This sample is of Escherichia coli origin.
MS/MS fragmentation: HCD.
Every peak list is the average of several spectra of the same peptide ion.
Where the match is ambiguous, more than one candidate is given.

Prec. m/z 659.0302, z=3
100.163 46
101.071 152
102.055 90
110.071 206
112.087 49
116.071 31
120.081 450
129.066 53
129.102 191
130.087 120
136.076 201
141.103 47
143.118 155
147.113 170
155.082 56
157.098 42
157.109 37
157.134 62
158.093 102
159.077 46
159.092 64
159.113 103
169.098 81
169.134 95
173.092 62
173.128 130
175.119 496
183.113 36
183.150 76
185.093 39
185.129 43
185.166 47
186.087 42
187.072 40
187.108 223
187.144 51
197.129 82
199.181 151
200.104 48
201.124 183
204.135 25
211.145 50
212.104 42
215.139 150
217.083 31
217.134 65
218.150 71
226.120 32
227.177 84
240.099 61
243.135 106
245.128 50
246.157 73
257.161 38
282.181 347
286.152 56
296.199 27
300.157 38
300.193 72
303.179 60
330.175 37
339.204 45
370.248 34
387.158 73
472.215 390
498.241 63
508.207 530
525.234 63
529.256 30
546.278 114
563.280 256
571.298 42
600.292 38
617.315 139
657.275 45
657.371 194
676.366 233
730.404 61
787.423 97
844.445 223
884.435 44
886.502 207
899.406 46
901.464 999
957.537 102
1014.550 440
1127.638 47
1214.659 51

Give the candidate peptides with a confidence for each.
TFGVEKVSILGGGLAGWQR - near certain

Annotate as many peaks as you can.
101.07	imm(Q)
102.06	imm(E)
112.09	imm(R-NH3)
120.08	imm(F)
157.11	y1-H2O
158.09	y1-NH3
159.09	imm(W)
175.12	y1
245.13	y3^2
282.18	int. VSI-H2O
286.15	y2-NH3
300.19	int. VSI
303.18	y2
529.26	y4-NH3
546.28	y4
600.29	y5-NH3
617.32	y5
657.37	y13^2
730.40	y6
787.42	y7
844.45	y8
884.44	y9-NH3
901.46	y9
1014.55	y10
1127.64	y11
1214.66	y12

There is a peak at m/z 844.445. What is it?
The peak at m/z 844.445 comes from y8, that is, the last 8 residues (GGLAGWQR), charge 1+.

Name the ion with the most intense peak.
Peak m/z 901.464 -> y9: the last 9 residues (GGGLAGWQR), charge 1+.